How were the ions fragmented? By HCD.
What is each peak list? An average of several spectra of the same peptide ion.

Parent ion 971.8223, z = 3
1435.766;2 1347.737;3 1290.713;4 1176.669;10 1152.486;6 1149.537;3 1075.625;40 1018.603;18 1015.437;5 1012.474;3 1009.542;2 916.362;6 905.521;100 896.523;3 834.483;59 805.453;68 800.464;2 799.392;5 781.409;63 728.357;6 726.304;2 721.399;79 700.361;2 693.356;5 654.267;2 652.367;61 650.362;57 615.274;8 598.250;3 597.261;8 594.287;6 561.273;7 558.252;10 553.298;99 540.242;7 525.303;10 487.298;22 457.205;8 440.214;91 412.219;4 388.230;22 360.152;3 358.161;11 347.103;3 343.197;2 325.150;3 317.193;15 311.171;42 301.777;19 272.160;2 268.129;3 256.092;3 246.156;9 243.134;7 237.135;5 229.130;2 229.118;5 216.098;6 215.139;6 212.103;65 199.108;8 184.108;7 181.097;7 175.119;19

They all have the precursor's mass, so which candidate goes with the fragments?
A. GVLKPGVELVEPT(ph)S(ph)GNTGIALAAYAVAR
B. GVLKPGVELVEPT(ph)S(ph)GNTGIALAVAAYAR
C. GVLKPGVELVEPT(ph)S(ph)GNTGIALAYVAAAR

Choose C, GVLKPGVELVEPT(ph)S(ph)GNTGIALAYVAAAR. Match counts for b and y ions: 12 for A, 12 for B and 15 for C.

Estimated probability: 0.95
Peak identities: 175.119 -> y1+ | 229.130 -> y2-NH3+ | 246.156 -> y2+ | 272.160 -> internal-TGI | 317.193 -> y3+ | 343.197 -> internal-TGIA | 388.230 -> y4+ | 487.298 -> y5+ | 650.362 -> y6+ | 700.361 -> b13++ | 721.399 -> y7+ | 799.392 -> y16-H3PO4++ | 834.483 -> y8+ | 905.521 -> y9+ | 1018.603 -> y10+ | 1075.625 -> y11+ | 1176.669 -> y12+ | 1290.713 -> y13+ | 1347.737 -> y14+